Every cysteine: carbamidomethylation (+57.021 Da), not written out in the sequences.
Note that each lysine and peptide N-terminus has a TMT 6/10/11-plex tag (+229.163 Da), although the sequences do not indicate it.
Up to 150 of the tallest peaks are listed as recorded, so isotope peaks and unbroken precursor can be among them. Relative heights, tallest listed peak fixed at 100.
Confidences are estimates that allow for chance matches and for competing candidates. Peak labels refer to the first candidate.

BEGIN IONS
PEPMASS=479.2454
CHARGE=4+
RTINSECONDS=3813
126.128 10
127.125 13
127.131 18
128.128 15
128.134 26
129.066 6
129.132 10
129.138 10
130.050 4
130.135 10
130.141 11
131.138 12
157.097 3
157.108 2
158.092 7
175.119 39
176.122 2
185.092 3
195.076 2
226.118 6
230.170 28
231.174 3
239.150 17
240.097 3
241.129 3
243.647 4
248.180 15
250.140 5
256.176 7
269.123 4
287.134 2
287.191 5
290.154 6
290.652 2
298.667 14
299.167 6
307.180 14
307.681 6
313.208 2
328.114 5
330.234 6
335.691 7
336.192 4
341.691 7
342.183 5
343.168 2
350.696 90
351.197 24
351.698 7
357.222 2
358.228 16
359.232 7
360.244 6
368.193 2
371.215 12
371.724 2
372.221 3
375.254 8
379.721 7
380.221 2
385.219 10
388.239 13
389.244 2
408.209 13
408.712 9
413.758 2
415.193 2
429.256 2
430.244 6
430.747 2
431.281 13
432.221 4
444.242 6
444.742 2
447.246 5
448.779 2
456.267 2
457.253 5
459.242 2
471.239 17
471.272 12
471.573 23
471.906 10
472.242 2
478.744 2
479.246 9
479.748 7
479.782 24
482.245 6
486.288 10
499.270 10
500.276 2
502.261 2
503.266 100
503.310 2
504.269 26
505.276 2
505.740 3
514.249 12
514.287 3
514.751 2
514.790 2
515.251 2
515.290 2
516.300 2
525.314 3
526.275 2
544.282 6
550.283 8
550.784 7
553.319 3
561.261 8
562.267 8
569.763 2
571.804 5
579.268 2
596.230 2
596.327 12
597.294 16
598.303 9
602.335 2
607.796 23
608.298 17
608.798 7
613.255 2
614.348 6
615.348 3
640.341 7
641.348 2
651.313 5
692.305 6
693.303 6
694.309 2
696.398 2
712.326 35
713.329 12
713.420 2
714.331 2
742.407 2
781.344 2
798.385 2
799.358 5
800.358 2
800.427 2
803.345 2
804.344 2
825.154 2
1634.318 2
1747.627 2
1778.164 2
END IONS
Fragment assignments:
* 175.119 = y1
* 516.300 = y4
* 307.180 = y5++
* 350.696 = y6++
* 408.209 = y7++
* 514.249 = y9++
* 343.168 = y9+++
* 471.239 = y12+++
* 287.191 = b1
* 388.239 = b2
* 503.266 = b3
* 602.335 = b4
* 379.721 = b5++
* 444.242 = b6++
* 550.283 = b8++
* 607.796 = b9++
* 651.313 = b10++
* 157.108 = y1-H2O
* 158.092 = y1-NH3
* 313.208 = y2-H2O
* 371.215 = y3-NH3
* 499.270 = y4-NH3
* 250.140 = y4-NH3++
* 596.327 = y5-NH3
* 298.667 = y5-NH3++
* 341.691 = y6-H2O++
* 342.183 = y6-NH3++
* 798.385 = y7-NH3
* 505.740 = y9-NH3++
* 569.763 = y10-H2O++
* 360.244 = a2
* 479.246 = p++++
* 157.097 = internal-SP-CO
* 185.092 = internal-SP
* 226.118 = internal-PQ
* 256.176 = internal-VR
* 328.114 = internal-PDD
* 385.219 = internal-VRE
* 230.170 = intact tag
* 126.128 = tag reporter
* 127.125 = tag reporter
* 127.131 = tag reporter
* 128.128 = tag reporter
* 128.134 = tag reporter
* 129.132 = tag reporter
* 129.138 = tag reporter
* 130.135 = tag reporter
* 130.141 = tag reporter
* 131.138 = tag reporter
* 176.122 = y1 isotope
* 231.174 = intact tag isotope
* 299.167 = y5-NH3++ isotope
* 307.681 = y5++ isotope
* 351.197 = y6++ isotope
* 351.698 = y6++ 2nd isotope
* 372.221 = y3-NH3 isotope
* 380.221 = b5++ isotope
* 389.244 = b2 isotope
* 408.712 = y7++ isotope
* 444.742 = b6++ isotope
* 471.573 = y12+++ isotope
* 471.906 = y12+++ 2nd isotope
* 472.242 = y12+++ 3rd isotope
* 500.276 = y4-NH3 isotope
* 504.269 = b3 isotope
* 505.276 = b3 2nd isotope
* 514.751 = y9++ isotope
* 515.251 = y9++ 2nd isotope
* 550.784 = b8++ isotope
* 608.298 = b9++ isotope
* 608.798 = b9++ 2nd isotope
Match: GTDVREPDDSPQGRR 99%
Modified residues: only the fixed ones
Precursor mass error: -1.5 ppm
Protein match: C-type mannose receptor 2 (MRC2, Q9UBG0)
Residues: 813-827
Observed mass: 1912.952 Da
Residues the ladder does not order: P7-D8, Q12-R14

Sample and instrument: Sample organism: Homo sapiens. Sample conditions: material: lung tissue; clinical group: never-smoker lung adenocarcinoma without EGFR or ALK alteration; extract: tryptic peptides, high-pH reversed-phase fraction, global proteome; fraction: 2. Enzyme used for proteolysis: trypsin. Spectra from Q Exactive, fragmentation method HCD.